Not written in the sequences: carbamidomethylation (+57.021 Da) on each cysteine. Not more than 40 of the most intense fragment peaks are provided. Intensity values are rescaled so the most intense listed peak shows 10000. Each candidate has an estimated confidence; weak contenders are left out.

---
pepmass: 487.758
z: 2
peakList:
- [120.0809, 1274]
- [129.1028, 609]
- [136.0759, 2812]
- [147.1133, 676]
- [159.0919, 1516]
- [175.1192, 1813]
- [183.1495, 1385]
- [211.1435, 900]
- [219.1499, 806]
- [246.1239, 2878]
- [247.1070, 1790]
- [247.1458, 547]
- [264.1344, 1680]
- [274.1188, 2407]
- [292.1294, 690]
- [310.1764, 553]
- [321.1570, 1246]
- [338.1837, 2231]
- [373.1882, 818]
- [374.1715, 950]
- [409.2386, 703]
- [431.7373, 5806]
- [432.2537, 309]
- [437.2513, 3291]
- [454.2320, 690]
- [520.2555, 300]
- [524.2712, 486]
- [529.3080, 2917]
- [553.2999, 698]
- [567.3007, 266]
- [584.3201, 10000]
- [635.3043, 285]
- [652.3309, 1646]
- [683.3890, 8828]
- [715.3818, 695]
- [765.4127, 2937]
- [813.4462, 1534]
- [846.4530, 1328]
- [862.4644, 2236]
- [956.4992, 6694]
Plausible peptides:
1. QYVFVYR, 0.99
PTMs: none
Chemical formula: C48H67N11O11
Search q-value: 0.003
Residues whose order the peaks leave open: none
Annotated peaks:
ion	m/z
imm. F	120.0809
imm. Y	136.0759
y1+	175.1192
VF-CO internal	219.1499
VF internal	247.1458
a2+	264.1344
b2-H2O+	274.1188
b2+	292.1294
y2-NH3+	321.1570
y2+	338.1837
b3-H2O+	373.1882
b3-NH3+	374.1715
y3+	437.2513
b4-H2O+	520.2555
y4+	584.3201
y5+	683.3890
y6+	846.4530

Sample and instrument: The study covers Spodoptera frugiperda and Trichoplusia ni. The sample: strain: High Five; material: cells; extract: tryptic peptides, high pH reversed-phase prefractionated; method: MaxQuant Andromeda peak list, HCD FTMS. Digestion was done with trypsin. The software merged each recognised isotope cluster into one peak at charge 1.